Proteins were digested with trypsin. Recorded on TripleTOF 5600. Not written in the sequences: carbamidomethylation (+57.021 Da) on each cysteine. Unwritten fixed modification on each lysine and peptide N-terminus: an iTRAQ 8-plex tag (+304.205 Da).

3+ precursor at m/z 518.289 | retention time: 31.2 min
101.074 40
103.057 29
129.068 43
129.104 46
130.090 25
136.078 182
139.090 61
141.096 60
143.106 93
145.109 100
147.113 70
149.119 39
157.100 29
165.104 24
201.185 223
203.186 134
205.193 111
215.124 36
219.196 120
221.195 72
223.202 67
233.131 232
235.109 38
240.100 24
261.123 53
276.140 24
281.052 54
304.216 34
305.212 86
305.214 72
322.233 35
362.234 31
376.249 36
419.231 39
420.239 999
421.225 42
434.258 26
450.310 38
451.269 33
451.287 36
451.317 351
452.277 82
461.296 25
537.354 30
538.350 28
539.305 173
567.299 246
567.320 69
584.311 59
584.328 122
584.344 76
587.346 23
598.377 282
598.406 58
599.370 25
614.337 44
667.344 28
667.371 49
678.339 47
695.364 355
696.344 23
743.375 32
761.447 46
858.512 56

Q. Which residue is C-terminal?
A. Residue: lysine (K).

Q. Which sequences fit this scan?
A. DFQPYFK
Probability correct: 99%

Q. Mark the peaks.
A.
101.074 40 none
103.057 29 none
129.068 43 none
129.104 46 none
130.090 25 none
136.078 182 imm. Y
139.090 61 none
141.096 60 none
143.106 93 none
145.109 100 none
147.113 70 none
149.119 39 none
157.100 29 none
165.104 24 none
201.185 223 none
203.186 134 none
205.193 111 none
215.124 36 none
219.196 120 none
221.195 72 none
223.202 67 none
233.131 232 none
235.109 38 none
240.100 24 none
261.123 53 int. PY
276.140 24 none
281.052 54 none
304.216 34 none
305.212 86 cleaved tag
305.214 72 none
322.233 35 none
362.234 31 none
376.249 36 none
419.231 39 none
420.239 999 b1
421.225 42 none
434.258 26 none
450.310 38 none
451.269 33 none
451.287 36 none
451.317 351 y1
452.277 82 none
461.296 25 none
537.354 30 none
538.350 28 none
539.305 173 a2
567.299 246 b2
567.320 69 y6^2+
584.311 59 none
584.328 122 none
584.344 76 none
587.346 23 none
598.377 282 y2
598.406 58 none
599.370 25 none
614.337 44 none
667.344 28 none
667.371 49 a3
678.339 47 b3-NH3
695.364 355 b3
696.344 23 none
743.375 32 none
761.447 46 y3
858.512 56 y4

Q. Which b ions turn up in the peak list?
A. b1, b2 and b3.

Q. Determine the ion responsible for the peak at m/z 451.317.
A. m/z 451.317 is assigned as y1, that is, the last residue (K), charge 1+.